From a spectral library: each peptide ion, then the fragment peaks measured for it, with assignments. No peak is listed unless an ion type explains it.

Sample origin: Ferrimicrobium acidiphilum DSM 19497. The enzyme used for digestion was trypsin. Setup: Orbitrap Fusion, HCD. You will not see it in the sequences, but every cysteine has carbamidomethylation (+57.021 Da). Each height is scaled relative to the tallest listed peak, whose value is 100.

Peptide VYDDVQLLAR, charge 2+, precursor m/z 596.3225
136.075 / 17.0 (imm Y)
175.119 / 3.7 (y1)
235.144 / 37.4 (a2)
246.157 / 5.7 (y2)
263.139 / 10.8 (b2)
279.097 / 1.9 (int. YD)
359.240 / 5.6 (y3)
378.166 / 4.5 (b3)
394.124 / 4.7 (int. YDD)
472.324 / 10.1 (y4)
493.192 / 7.5 (b4)
546.790 / 3.8 (y9++)
600.383 / 22.3 (y5)
699.453 / 14.0 (y6)
814.480 / 21.3 (y7)
911.489 / 2.0 (y8-H2O)
929.506 / 100.0 (y8)
1092.568 / 23.6 (y9)
Estimated confidence: 0.99

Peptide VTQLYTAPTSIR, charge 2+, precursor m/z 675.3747
136.075 / 2.8 (imm Y)
173.128 / 4.6 (a2)
175.119 / 3.3 (y1)
183.113 / 7.3 (b2-H2O)
201.123 / 4.1 (b2)
212.103 / 1.6 (int. TQ-H2O)
214.155 / 5.7 (int. QL-CO)
230.113 / 9.0 (int. TQ)
242.150 / 4.6 (int. QL)
277.155 / 1.9 (int. LY)
311.172 / 27.8 (b3-H2O)
329.182 / 16.4 (b3)
343.198 / 6.9 (int. TQL)
375.236 / 1.3 (y3)
405.213 / 2.3 (int. QLY)
414.271 / 3.1 (a4)
424.255 / 1.3 (b4-H2O)
442.266 / 9.5 (b4)
459.259 / 1.2 (y4-NH3)
476.283 / 1.3 (y4)
506.261 / 2.4 (int. TQLY)
556.311 / 2.9 (y5-NH3)
566.312 / 16.4 (y10-H2O++)
573.336 / 40.0 (y5)
577.330 / 1.0 (a5)
587.321 / 1.4 (b5-H2O)
588.305 / 1.2 (b5-NH3)
605.330 / 2.0 (b5)
616.836 / 1.2 (y11-H2O++)
644.373 / 28.9 (y6)
666.372 / 1.4 (precursor-H2O++)
688.367 / 1.2 (b6-H2O)
727.411 / 1.2 (y7-H2O)
745.420 / 71.7 (y7)
759.404 / 1.3 (b7-H2O)
890.472 / 4.6 (y8-H2O)
908.483 / 100.0 (y8)
1003.554 / 2.8 (y9-H2O)
1021.567 / 51.4 (y9)
1131.610 / 1.3 (y10-H2O)
1132.600 / 4.1 (y10-NH3)
1149.623 / 11.8 (y10)
1250.667 / 1.4 (y11)
Estimated confidence: 0.99

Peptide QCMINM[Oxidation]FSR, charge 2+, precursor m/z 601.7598
272.071 / 15.5 (b2-NH3)
403.110 / 21.3 (b3-NH3)
556.261 / 14.7 (y4)
592.757 / 100.0 (precursor-H2O++)
606.303 / 12.8 (y5-CH4SO)
670.301 / 53.8 (y5)
783.376 / 33.3 (y6)
914.420 / 20.6 (y7)
Estimated confidence: 0.99